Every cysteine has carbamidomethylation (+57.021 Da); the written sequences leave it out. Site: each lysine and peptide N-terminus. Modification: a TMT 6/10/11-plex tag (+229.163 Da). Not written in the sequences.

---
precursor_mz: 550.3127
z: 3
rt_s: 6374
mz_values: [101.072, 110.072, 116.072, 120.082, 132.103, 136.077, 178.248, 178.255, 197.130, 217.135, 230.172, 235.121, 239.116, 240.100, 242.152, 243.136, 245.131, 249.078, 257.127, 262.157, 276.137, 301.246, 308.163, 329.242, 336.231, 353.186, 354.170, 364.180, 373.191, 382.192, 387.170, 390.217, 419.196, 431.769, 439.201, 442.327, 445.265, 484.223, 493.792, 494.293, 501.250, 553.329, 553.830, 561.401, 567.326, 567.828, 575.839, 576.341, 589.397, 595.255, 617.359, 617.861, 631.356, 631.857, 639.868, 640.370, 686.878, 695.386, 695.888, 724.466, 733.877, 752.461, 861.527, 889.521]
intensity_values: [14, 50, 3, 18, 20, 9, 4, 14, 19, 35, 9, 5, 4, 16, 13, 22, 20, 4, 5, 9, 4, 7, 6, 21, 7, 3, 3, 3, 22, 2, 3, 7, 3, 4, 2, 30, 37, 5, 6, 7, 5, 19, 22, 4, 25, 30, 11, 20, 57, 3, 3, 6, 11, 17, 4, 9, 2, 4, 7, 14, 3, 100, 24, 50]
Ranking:
- VLFYHPFQQQL (99%)
Mods: only the fixed ones; Elemental formula: C78[13C]4H118N17[15N]O18; Calculated mass: 1647.8976 Da; Mass error: +11.3 ppm; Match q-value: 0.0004; Peptide ends: one end was not made by the enzyme; Order not shown by the fragments: none
Ions assigned:
101.072: imm Q
110.072: imm H
120.082: imm F
132.103: y1
136.077: imm Y
217.135: internal PF-CO
230.172: whole tag
235.121: internal HP
242.152: y2-H2O
243.136: y2-NH3
245.131: internal PF
257.127: internal QQ
276.137: internal FQ
301.246: a1
329.242: b1
373.191: internal PFQ
382.192: internal HPF
442.327: b2
445.265: b5(2+)
493.792: b6(2+)
494.293: b6(2+)+i
501.250: internal PFQQ
561.401: a3
567.326: b7(2+)
567.828: b7(2+)+i
589.397: b3
631.356: b8(2+)
631.857: b8(2+)+i
686.878: b9-NH3(2+)
695.386: b9(2+)
724.466: a4
752.461: b4
861.527: a5
889.521: b5

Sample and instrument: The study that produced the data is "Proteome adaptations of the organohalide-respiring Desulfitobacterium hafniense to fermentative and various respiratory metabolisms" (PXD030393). The sample under study is from Desulfitobacterium hafniense DCB-2. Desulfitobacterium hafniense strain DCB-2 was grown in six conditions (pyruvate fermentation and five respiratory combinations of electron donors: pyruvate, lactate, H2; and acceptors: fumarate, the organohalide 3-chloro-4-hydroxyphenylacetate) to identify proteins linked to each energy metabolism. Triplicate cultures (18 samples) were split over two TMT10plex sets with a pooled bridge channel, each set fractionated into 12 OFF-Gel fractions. Experimental condition: strain: DCB-2; material: cells; extract: OFF-Gel peptide fraction; fraction: 09. Proteins were cut into peptides with trypsin. Acquisition details: instrument Orbitrap Fusion Lumos, fragmentation HCD.